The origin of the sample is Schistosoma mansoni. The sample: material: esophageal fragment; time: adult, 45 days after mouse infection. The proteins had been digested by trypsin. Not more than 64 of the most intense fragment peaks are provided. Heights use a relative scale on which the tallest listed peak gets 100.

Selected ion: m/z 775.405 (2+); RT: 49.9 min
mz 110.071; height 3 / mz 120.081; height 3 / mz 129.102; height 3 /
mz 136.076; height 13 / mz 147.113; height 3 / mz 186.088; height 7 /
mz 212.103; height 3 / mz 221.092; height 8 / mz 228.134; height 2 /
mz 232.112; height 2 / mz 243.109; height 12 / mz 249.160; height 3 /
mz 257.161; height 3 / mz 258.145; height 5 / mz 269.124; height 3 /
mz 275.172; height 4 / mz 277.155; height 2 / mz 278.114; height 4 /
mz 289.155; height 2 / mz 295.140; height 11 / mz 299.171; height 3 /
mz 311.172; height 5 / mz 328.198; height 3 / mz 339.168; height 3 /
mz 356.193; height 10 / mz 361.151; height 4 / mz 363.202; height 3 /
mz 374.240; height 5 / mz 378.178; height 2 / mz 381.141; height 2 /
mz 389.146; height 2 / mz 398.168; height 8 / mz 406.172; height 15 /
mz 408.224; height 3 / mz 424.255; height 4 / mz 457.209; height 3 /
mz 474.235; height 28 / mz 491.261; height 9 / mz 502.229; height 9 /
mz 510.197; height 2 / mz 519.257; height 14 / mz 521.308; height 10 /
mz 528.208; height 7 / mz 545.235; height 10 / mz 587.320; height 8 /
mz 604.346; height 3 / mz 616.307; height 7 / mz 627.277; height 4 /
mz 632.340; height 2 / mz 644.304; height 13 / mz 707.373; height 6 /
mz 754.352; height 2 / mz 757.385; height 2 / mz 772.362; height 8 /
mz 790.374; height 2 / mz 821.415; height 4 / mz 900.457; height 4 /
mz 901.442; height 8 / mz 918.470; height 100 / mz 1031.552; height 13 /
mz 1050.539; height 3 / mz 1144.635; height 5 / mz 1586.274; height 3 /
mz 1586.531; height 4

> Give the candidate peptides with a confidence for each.
YGGQLIPNGEFVQK (prob. 99%)

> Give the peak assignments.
[(147.113, "y1"), (275.172, "y2"), (374.240, "y3"), (521.308, "y4"), (707.373, "y6"), (821.415, "y7"), (918.470, "y8"), (1031.552, "y9"), (1144.635, "y10"), (221.092, "b2"), (278.114, "b3"), (406.172, "b4"), (519.257, "b5"), (632.340, "b6"), (900.457, "b9"), (129.102, "y1-H2O"), (257.161, "y2-H2O"), (258.145, "y2-NH3"), (901.442, "y8-NH3"), (389.146, "b4-NH3"), (502.229, "b5-NH3"), (378.178, "a4"), (491.261, "a5"), (604.346, "a6"), (186.088, "GQ internal"), (212.103, "PN internal"), (228.134, "VQ internal"), (243.109, "GGQ internal"), (269.124, "PNG internal"), (299.171, "GQL internal"), (356.193, "GGQL internal"), (398.168, "PNGE internal"), (545.235, "PNGEF internal"), (644.304, "PNGEFV internal"), (120.081, "F immonium"), (136.076, "Y immonium")]